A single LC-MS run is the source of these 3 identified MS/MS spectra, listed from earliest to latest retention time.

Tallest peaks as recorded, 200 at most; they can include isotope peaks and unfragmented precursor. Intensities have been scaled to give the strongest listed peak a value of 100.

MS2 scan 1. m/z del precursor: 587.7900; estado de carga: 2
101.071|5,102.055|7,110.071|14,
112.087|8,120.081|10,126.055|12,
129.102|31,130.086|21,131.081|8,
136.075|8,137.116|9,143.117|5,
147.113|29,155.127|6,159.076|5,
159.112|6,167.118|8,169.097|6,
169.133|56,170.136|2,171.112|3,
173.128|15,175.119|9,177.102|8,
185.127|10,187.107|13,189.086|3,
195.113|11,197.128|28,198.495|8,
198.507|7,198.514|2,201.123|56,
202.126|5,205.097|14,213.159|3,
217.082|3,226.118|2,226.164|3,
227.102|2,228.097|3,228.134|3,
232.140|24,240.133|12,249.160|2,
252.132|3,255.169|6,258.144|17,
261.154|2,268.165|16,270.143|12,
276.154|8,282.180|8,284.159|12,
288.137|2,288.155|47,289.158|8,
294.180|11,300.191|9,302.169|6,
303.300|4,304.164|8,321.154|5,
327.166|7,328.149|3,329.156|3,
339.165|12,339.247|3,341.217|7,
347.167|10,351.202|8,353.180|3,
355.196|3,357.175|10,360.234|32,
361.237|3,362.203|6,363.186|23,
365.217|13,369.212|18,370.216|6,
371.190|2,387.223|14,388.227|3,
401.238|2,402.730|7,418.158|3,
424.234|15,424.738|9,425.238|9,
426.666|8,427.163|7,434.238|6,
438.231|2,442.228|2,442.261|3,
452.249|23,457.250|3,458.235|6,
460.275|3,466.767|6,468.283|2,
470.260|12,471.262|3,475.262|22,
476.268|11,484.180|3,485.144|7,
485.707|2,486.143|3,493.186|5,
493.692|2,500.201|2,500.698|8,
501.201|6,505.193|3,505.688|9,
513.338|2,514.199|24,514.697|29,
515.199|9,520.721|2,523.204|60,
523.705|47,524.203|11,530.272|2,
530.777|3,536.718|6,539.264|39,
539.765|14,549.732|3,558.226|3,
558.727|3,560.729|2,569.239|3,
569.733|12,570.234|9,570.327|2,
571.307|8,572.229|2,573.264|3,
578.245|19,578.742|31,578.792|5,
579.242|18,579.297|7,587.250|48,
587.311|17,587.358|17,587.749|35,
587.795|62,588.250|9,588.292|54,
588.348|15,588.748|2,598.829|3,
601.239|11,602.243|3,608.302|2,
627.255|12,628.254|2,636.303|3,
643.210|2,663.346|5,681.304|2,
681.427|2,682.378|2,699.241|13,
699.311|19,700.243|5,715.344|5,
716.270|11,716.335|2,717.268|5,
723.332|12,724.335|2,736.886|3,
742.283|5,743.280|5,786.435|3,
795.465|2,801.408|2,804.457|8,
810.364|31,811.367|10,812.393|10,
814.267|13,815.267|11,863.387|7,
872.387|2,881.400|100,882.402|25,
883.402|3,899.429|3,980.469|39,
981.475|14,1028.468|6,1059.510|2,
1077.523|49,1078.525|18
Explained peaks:
- 147.113: y1 +K
- 276.154: y2 +E
- 363.186: y3 +S
- 636.303: y5 +C[Carbamidomethyl]I
- 723.332: y6 +S
- 810.364: y7 +S
- 881.400: y8 +A
- 980.469: y9 +V
- 1077.523: y10 +P
- 539.264: y10++
- 195.113: b2 +PP
- 294.180: b3 +V
- 365.217: b4 +A
- 452.249: b5 +S
- 699.311: b7 +SC[Carbamidomethyl]
- 812.393: b8 +I
- 899.429: b9 +S
- 1028.468: b10 +E
- 129.102: y1-H2O
- 130.086: y1-NH3
- 258.144: y2-H2O
- 863.387: y8-H2O
- 1059.510: y10-H2O
- 177.102: b2-H2O
- 434.238: b5-H2O
- 681.304: b7-H2O
- 167.118: a2
- 587.795: p++
- 268.165: int PVA
- 355.196: int PVAS
- 442.228: int PVASS
- 102.055: immonium E
- 539.765: y10++ isotope
- 588.292: p++ isotope
- 724.335: y6 isotope
- 811.367: y7 isotope
- 882.402: y8 isotope
- 883.402: y8 2nd isotope
- 981.475: y9 isotope
- 1078.525: y10 isotope
Likeliest peptide: PPVASSC[Carbamidomethyl]ISEK, probability 99%
Modified residues: carbamidomethylation on C7 | Molecular formula: C49H83N13O18S | Cleavages seen: 10 of 10

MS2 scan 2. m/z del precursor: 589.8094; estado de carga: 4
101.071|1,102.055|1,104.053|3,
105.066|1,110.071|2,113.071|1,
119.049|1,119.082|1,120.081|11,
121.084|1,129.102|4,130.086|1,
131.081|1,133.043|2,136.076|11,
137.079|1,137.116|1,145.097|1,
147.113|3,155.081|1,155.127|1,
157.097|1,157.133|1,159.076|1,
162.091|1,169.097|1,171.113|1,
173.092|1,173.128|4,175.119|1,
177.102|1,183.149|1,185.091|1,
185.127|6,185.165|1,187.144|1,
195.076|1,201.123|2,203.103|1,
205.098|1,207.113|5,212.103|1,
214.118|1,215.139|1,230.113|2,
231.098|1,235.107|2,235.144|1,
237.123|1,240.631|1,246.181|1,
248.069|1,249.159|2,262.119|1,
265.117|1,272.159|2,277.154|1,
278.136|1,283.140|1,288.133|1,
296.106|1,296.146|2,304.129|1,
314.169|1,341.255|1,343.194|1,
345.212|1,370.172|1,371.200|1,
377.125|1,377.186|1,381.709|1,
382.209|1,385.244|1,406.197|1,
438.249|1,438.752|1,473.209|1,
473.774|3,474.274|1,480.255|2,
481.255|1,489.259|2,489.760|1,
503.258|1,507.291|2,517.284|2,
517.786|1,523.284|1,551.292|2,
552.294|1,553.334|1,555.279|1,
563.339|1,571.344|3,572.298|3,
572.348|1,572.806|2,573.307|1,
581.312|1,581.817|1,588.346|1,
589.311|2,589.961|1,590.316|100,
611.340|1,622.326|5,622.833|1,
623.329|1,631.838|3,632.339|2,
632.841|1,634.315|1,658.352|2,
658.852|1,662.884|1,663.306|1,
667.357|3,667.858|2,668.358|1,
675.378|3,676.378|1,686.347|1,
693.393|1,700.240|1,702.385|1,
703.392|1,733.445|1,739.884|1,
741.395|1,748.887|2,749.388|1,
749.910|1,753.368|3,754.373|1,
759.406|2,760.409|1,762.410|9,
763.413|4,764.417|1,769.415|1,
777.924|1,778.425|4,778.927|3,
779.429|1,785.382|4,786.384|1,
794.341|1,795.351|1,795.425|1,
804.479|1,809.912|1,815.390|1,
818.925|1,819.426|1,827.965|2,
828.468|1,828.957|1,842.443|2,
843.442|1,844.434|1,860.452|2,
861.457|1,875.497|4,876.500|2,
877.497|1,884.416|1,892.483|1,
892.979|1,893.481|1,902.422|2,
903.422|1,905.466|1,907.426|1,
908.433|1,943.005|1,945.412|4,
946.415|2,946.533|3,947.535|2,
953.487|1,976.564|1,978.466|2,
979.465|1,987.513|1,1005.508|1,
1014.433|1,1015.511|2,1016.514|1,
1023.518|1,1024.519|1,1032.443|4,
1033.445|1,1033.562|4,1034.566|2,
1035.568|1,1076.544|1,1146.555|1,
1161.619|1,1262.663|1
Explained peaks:
- 147.113: y1 +K
- 345.212: y3 +PT
- 675.378: y6 +SSR
- 762.410: y7 +S
- 381.709: y7++
- 875.497: y8 +L
- 438.249: y8++
- 946.533: y9 +A
- 473.774: y9++
- 1033.562: y10 +S
- 517.284: y10++
- 1161.619: y11 +Q
- 581.312: y11++
- 1262.663: y12 +T
- 631.838: y12++
- 667.357: y13++ +A
- 748.887: y14++ +Y
- 341.255: b3 +KLV
- 571.344: b5 +TE
- 702.385: b6 +M
- 759.406: b7 +G
- 860.452: b8 +T
- 1023.518: b9 +Y
- 129.102: y1-H2O
- 130.086: y1-NH3
- 658.352: y6-NH3
- 572.806: y11-NH3++
- 739.884: y14-H2O++
- 818.925: y16-H2O++
- 553.334: b5-H2O
- 741.395: b7-H2O
- 371.200: b7-H2O++
- 842.443: b8-H2O
- 1005.508: b9-H2O
- 503.258: b9-H2O++
- 1076.544: b10-H2O
- 272.159: int SAL
- 101.071: immonium Q
- 102.055: immonium E
- 104.053: immonium M
- 136.076: immonium Y
- 137.079: immonium Y isotope
- 382.209: y7++ isotope
- 438.752: y8++ isotope
- 474.274: y9++ isotope
- 517.786: y10++ isotope
- 572.348: b5 isotope
- 573.307: y11-NH3++ isotope
- 581.817: y11++ isotope
- 632.339: y12++ isotope
- 632.841: y12++ 2nd isotope
- 667.858: y13++ isotope
- 668.358: y13++ 2nd isotope
- 676.378: y6 isotope
- 703.392: b6 isotope
- 749.388: y14++ isotope
- 760.409: b7 isotope
- 763.413: y7 isotope
- 764.417: y7 2nd isotope
- 819.426: y16-H2O++ isotope
- 843.442: b8-H2O isotope
- 861.457: b8 isotope
- 876.500: y8 isotope
- 877.497: y8 2nd isotope
- 947.535: y9 isotope
- 1024.519: b9 isotope
- 1034.566: y10 isotope
- 1035.568: y10 2nd isotope
Likeliest peptide: KLVTEMGTYATQSALSSSRPTK, probability 99%
Modified residues: none | Molecular formula: C100H170N28O35S | Cleavages seen: 15 of 21
Another precursor seems to contribute: FSC[Carbamidomethyl]YDNFVK/2 at m/z 590.26, with b2 235.107, y2 246.181, y4 507.291, y6 785.382, y7 945.412, y8 1032.443

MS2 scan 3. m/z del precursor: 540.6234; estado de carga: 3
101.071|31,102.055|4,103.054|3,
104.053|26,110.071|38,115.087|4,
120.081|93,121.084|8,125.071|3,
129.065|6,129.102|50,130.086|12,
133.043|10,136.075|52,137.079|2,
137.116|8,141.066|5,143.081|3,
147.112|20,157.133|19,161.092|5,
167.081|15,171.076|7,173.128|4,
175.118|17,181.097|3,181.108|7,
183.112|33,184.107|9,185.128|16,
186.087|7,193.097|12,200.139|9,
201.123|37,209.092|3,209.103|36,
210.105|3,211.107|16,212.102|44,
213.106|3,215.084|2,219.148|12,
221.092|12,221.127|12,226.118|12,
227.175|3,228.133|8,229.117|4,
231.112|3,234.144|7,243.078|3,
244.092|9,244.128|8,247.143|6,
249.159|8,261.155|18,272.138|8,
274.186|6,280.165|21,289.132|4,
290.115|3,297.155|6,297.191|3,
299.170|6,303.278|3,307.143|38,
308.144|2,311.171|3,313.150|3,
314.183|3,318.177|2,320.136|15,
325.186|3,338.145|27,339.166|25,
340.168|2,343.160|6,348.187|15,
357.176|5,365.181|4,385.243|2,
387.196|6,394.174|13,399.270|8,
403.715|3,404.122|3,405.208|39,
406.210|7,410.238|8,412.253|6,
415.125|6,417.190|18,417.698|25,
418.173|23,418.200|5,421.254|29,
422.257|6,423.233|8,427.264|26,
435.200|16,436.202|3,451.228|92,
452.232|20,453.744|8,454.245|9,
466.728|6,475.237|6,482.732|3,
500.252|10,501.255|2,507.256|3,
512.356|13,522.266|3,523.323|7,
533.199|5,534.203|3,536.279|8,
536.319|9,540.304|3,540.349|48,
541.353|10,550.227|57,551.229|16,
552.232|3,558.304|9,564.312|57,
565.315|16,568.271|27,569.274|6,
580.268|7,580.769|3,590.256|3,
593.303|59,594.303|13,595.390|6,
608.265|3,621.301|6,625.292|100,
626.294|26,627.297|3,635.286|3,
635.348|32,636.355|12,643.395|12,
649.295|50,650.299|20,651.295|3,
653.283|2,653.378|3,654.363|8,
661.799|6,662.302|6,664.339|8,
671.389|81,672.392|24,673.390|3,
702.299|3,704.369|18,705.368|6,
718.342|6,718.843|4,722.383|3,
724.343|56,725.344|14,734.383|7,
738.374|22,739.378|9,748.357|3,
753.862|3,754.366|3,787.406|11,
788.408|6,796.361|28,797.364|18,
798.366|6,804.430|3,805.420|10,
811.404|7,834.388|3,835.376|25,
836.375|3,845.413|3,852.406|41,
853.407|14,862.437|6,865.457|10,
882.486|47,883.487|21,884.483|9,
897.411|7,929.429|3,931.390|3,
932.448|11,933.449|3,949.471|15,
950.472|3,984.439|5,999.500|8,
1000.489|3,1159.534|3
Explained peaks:
- 147.112: y1 +K
- 261.155: y2 +N
- 348.187: y3 +S
- 405.208: y4 +G
- 568.271: y5 +Y
- 625.292: y6 +G
- 313.150: y6++
- 738.374: y7 +I
- 949.471: y9 +PN
- 475.237: y9++
- 314.183: b3 +KGQ
- 427.264: b4 +I
- 671.389: b6 +LM
- 882.486: b8 +PN
- 129.102: y1-H2O
- 130.086: y1-NH3
- 244.128: y2-NH3
- 387.196: y4-H2O
- 608.265: y6-NH3
- 932.448: y9-NH3
- 466.728: y9-NH3++
- 297.155: b3-NH3
- 410.238: b4-NH3
- 523.323: b5-NH3
- 653.378: b6-H2O
- 654.363: b6-NH3
- 865.457: b8-NH3
- 399.270: a4
- 643.395: a6
- 299.170: int GQI
- 325.186: int PNI
- 412.253: int GQIL
- 101.071: immonium Q
- 104.053: immonium M
- 136.075: immonium Y
- 137.079: immonium Y isotope
- 406.210: y4 isotope
- 569.274: y5 isotope
- 626.294: y6 isotope
- 627.297: y6 2nd isotope
- 672.392: b6 isotope
- 673.390: b6 2nd isotope
- 739.378: y7 isotope
- 883.487: b8 isotope
- 884.483: b8 2nd isotope
- 933.449: y9-NH3 isotope
- 950.472: y9 isotope
Likeliest peptide: KGQILMPNIGYGSNK, probability 99%
Modified residues: none | Molecular formula: C71H118N20O21S | Cleavages seen: 10 of 14
Another precursor seems to contribute: HAELIASTFVDQC[Carbamidomethyl]K/3 at m/z 540.27, with b2 209.103, y2 307.143, b3 338.145, y3 435.200, b4 451.228, y4 550.227, b5 564.312, b6 635.348, y5 649.295, b7 722.383, y6 796.361, y7 897.411, y8 984.439

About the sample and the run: Biological source: Homo sapiens. Sample details: strain: HEK293; material: cells; extract: total proteome; method: SILAC labelling; fraction: 02. Fragmentation by HCD.